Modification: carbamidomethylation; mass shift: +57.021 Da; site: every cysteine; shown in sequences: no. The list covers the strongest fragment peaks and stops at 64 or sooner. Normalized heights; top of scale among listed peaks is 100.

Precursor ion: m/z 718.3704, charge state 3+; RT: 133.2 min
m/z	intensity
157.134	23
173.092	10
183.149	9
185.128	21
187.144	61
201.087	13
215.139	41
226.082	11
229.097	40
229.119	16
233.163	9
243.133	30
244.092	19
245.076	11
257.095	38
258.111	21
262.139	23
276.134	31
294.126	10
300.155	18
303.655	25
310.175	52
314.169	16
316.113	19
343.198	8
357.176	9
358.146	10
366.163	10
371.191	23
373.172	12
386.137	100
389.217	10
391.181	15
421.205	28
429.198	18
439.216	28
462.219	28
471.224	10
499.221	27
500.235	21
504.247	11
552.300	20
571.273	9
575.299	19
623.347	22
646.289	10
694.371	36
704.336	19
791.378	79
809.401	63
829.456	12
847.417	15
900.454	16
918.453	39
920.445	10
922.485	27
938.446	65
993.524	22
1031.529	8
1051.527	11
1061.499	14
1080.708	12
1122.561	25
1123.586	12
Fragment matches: [(310.175, "y2"), (439.216, "y3"), (552.300, "y4"), (694.371, "y6"), (809.401, "y7"), (922.485, "y8"), (993.524, "y9"), (1122.561, "y10"), (215.139, "b2"), (847.417, "b7"), (918.453, "b8"), (1031.529, "b9"), (421.205, "y3-H2O"), (303.655, "y5-NH3 2+"), (900.454, "b8-H2O"), (187.144, "a2"), (157.134, "internal AI-CO"), (173.092, "internal EA-CO"), (185.128, "internal AI"), (201.087, "internal EA"), (229.119, "internal LD"), (243.133, "internal IE"), (245.076, "internal DE"), (276.134, "internal FQ"), (300.155, "internal ALD"), (314.169, "internal EAI"), (316.113, "internal DEA"), (357.176, "internal QLD"), (371.191, "internal ALDA"), (389.217, "internal LFQ"), (429.198, "internal LDEA"), (504.247, "internal FQLD")]
Best hit: TLFQLDEAIEALDAAIEYK
Reliability: firm, 99%
Chemical formula: C98H153N21O33; Calculated mass: 2152.0940 Da; Mass error: -2.1 ppm; Matched intensity: 52%; Cleavages seen: 11 of 18; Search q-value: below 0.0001; Observed mass: 2152.089 Da

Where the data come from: Species in the dataset: Caenorhabditis elegans and Homo sapiens. The study examines how metazoan cells clear proteins made by stop codon readthrough into the 3′UTR, involving the BAG6 chaperone complex and the ribosome collision sensor GCN1. Proteomics covers affinity pull-downs (GFP-Trap interactome and mRNA pull-down of a YFP reporter) from C. elegans and samples from human HEK293 cells. The digest was prepared with trypsin. Run on Q Exactive HF, fragmented with HCD.